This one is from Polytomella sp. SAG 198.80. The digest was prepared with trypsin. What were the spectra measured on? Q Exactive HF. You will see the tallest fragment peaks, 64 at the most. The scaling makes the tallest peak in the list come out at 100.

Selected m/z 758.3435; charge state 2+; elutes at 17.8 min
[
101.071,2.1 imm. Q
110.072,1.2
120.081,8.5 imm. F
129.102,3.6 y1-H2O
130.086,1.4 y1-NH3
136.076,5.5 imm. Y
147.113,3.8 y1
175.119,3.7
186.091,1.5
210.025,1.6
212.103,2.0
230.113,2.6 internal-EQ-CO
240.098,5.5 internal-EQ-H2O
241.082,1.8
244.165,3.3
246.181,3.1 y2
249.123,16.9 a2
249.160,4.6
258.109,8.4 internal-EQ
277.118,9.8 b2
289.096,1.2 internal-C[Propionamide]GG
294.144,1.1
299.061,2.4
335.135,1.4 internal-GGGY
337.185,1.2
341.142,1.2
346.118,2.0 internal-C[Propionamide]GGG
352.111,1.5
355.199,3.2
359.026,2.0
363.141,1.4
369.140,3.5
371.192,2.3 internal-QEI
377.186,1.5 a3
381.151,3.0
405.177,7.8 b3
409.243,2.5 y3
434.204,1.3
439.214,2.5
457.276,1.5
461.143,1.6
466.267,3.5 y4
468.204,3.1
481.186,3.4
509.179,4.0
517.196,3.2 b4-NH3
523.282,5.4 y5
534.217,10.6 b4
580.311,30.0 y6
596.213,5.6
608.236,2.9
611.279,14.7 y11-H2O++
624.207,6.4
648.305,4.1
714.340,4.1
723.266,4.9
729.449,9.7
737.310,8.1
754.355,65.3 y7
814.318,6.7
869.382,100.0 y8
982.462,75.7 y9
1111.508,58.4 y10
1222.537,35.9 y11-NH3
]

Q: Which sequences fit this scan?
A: FEQEIDC[Propionamide]GGGYVK
Chance of being right: 0.90

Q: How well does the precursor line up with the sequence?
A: We calculate m/z 758.3428, so the error is +0.9 ppm.

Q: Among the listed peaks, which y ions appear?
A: y1, y2, y3, y4, y5, y6, y7, y8, y9 and y10.

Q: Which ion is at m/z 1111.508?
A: The ion y10 accounts for m/z 1111.508: the last 10 residues (EIDCGGGYVK), charge 1+.